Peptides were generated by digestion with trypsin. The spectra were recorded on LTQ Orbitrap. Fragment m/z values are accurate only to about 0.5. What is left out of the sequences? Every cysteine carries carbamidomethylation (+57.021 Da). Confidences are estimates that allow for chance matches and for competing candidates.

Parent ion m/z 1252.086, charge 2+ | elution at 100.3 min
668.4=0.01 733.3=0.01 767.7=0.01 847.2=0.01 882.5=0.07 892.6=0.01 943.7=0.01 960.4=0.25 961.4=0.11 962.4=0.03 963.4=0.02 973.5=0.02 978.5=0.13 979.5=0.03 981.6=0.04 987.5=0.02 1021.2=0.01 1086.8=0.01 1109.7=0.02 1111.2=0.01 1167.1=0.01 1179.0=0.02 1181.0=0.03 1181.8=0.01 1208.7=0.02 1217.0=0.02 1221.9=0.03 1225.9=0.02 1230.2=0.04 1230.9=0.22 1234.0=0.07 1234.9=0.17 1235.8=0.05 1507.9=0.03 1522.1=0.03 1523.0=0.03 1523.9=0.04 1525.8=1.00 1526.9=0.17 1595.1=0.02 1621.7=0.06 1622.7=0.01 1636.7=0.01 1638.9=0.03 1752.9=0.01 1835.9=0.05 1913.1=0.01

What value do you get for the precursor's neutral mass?
2502.157 Da, from (m/z − 1.00728) × 2.

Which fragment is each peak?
[(668.4, "y6"), (882.5, "y8"), (981.6, "y9"), (1525.8, "y14"), (1638.9, "y15"), (978.5, "b8"), (1621.7, "b14"), (1835.9, "b16"), (1507.9, "y14-H2O"), (733.3, "b6-H2O"), (960.4, "b8-H2O"), (979.5, "b8+i"), (1526.9, "y14+i"), (1622.7, "b14+i")]

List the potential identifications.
{"EMAMQCNIPSCSIVDVDSILSK[Label:13C(6)]": "confident"}

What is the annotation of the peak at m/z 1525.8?
The m/z 1525.8 peak is y14, meaning the last 14 residues (PSCSIVDVDSILSK), charge 1+.

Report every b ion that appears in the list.
b8, b14 and b16.

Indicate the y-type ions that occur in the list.
y6, y8, y9, y14 and y15.